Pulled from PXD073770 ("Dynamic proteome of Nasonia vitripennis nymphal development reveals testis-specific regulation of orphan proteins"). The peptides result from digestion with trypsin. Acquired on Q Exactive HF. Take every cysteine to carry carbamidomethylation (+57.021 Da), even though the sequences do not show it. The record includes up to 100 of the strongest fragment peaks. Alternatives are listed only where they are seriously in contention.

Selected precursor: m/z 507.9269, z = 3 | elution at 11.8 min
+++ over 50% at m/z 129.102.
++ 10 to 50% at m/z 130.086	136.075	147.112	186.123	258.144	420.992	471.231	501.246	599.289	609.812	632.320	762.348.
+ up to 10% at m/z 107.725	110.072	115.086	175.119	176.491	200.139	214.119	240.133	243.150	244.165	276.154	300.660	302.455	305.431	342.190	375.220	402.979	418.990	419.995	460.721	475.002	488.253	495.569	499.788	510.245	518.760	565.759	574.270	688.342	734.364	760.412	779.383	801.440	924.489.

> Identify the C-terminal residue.
That is lysine (K).

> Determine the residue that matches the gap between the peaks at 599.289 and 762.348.
Spacing 163.059 -> tyrosine (Y), residue mass 163.063.

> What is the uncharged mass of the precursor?
Neutral mass: 1520.759 Da; formula: (m/z − 1.00728) × 3.

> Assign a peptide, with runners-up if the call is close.
RNAEQYKEQVEK
Assignment confidence: firm, 99%
Lower-ranked matches: none in contention

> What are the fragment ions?
y1-H2O (129.102) | y1-NH3 (130.086) | imm. Y (136.075) | y1 (147.112) | a2 (243.150) | y2-H2O (258.144) | y2 (276.154) | b3 (342.190) | y3 (375.220) | b4 (471.231) | b8-H2O++ (501.246) | b8++ (510.245) | b9-NH3++ (565.759) | b9++ (574.270) | b5 (599.289) | y5 (632.320) | b11++ (688.342) | y6 (760.412) | b6 (762.348)

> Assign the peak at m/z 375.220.
At m/z 375.220 the ion is y3, which denotes the last 3 residues (VEK), charge 1+.

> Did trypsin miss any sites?
Cleavage was missed after R1 and K7, for a total of 2.

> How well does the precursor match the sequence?
The m/z calculates to 507.9267, so the error is +0.4 ppm.